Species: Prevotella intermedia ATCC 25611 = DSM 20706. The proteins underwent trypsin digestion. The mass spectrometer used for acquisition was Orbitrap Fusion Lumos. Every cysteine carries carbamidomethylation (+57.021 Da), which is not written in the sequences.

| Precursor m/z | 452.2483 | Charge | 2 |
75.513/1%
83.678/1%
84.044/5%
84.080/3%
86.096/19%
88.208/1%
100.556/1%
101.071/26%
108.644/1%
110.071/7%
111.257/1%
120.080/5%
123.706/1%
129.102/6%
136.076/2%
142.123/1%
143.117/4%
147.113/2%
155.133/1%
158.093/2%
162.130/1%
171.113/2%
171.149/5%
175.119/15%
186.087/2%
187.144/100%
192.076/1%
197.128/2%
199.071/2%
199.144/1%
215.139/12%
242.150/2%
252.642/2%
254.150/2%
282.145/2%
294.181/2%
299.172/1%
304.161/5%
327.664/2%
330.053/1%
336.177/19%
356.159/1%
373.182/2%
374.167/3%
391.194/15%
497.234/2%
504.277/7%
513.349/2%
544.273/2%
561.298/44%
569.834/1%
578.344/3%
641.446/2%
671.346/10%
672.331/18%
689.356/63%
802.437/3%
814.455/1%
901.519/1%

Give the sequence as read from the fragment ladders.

The precursor sits at m/z 452.2483 with charge 2+, so the neutral mass is 902.482 Da.

Stepping through the y ions from the C-terminus, beginning from water plus a proton (19.018):
y1 175.119: +156.101 = R
y2 304.161: +129.042 = E
y3 391.194: +87.033 = S
y4 504.277: +113.083 = L/I
y5 561.298: +57.021 = G
y6 689.356: +128.058 = Q
y7 802.437: +113.081 = L/I
Difference between MH+ and the last y ion: 101.05 = T

The matched peptide is TLQGLSER, calculated mass 902.482 Da. These steps cannot tell L from I.

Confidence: 0.99
What each peak is:
* 175.119 = y1
* 304.161 = y2
* 391.194 = y3
* 504.277 = y4
* 252.642 = y4²⁺
* 561.298 = y5
* 689.356 = y6
* 802.437 = y7
* 215.139 = b2
* 158.093 = y1-NH3
* 373.182 = y3-H2O
* 374.167 = y3-NH3
* 544.273 = y5-NH3
* 671.346 = y6-H2O
* 672.331 = y6-NH3
* 336.177 = y6-H2O²⁺
* 197.128 = b2-H2O
* 187.144 = a2
* 143.117 = internal-GL-CO
* 171.113 = internal-GL
* 186.087 = internal-QG
* 242.150 = internal-LQ
* 299.172 = internal-LQG
* 84.044 = immonium E-H2O
* 86.096 = immonium L/I
* 101.071 = immonium Q